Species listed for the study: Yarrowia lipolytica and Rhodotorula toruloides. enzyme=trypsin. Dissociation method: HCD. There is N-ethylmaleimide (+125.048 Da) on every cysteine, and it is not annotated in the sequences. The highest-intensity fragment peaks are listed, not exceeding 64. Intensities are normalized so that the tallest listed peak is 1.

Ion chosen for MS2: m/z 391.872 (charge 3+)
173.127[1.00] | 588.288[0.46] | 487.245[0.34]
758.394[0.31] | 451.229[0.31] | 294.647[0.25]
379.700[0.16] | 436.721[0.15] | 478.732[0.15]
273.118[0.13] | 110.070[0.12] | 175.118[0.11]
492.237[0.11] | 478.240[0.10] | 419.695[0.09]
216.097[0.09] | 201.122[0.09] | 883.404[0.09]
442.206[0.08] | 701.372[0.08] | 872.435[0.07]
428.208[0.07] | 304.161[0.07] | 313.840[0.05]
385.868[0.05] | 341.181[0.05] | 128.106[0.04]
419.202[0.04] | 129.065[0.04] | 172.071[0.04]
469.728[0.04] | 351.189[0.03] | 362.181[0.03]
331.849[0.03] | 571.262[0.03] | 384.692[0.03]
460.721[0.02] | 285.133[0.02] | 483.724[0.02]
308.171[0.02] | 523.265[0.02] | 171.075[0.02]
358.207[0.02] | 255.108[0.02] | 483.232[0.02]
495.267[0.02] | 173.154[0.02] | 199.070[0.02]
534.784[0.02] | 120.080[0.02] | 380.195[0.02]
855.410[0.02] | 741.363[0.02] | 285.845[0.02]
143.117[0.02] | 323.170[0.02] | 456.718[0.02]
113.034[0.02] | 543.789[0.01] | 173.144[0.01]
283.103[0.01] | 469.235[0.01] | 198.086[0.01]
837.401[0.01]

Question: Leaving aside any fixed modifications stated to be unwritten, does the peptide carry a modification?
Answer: No, there is none to report.

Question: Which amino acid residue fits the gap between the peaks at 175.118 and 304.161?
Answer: They sit 129.043 apart, and that matches glutamate (E) (residue mass 129.043).

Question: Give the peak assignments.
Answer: y1+ +R 175.118 | y2+ +E 304.161 | y3+ +F 451.229 | y4+ +H 588.288 | y4++ 294.647 | y5+ +L 701.372 | y5++ 351.189 | y6+ +G 758.394 | y6++ 379.700 | y7+ +N 872.435 | y7++ 436.721 | y8++ +T 487.245 | y9++ +L 543.789 | b2+ +SL 201.122 | y4-NH3+ 571.262 | y6-NH3+ 741.363 | y7-NH3+ 855.410 | y7-NH3++ 428.208 | y8-H2O++ 478.240 | y8-NH3++ 478.732 | y9-H2O++ 534.784 | a2+ 173.127 | precursor-H2O+++ 385.868 | internal NG 172.071 | internal TN-H2O 198.086 | internal TN 216.097 | internal TNG-H2O 255.108 | internal TNG 273.118 | internal HF 285.133 | internal GLH 308.171 | imm. H 110.070 | imm. F 120.080

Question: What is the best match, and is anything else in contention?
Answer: SLTNGLHFER [firm, 99%]

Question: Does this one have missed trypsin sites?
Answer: The peptide contains none.